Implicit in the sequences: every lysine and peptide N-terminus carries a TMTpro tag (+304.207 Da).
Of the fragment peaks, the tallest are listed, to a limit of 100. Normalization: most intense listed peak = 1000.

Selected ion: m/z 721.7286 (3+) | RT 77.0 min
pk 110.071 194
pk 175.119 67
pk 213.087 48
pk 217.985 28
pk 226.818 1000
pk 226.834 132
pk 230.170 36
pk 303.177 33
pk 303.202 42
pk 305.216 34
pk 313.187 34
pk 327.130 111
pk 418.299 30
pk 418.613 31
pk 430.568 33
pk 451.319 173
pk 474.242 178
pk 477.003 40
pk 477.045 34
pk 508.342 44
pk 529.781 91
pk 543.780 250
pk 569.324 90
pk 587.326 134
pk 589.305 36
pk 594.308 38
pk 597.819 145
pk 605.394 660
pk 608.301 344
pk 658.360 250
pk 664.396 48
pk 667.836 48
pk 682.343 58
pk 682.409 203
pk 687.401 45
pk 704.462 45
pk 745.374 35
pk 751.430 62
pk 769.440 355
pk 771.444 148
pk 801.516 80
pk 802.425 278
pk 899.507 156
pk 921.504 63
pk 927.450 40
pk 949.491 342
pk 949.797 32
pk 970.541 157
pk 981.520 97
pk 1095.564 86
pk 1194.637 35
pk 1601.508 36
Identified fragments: 451.319 (y1 +K), 508.342 (y2 +G), 605.394 (y3 +P), 303.202 (y3^2), 704.462 (y4 +V), 801.516 (y5 +P), 687.401 (b4), 802.425 (b5 +D), 949.491 (b6 +F), 543.780 (b7^2 +H), 608.301 (b8^2 +E), 921.504 (a6), 110.071 (imm(H)), 305.216 (cleaved tag)
Interpretation: Q[Ammonia-loss]SALDFHEFPVPGK
ID confidence: 70%

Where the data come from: Digest: trypsin. The instrument used was Orbitrap Fusion Lumos.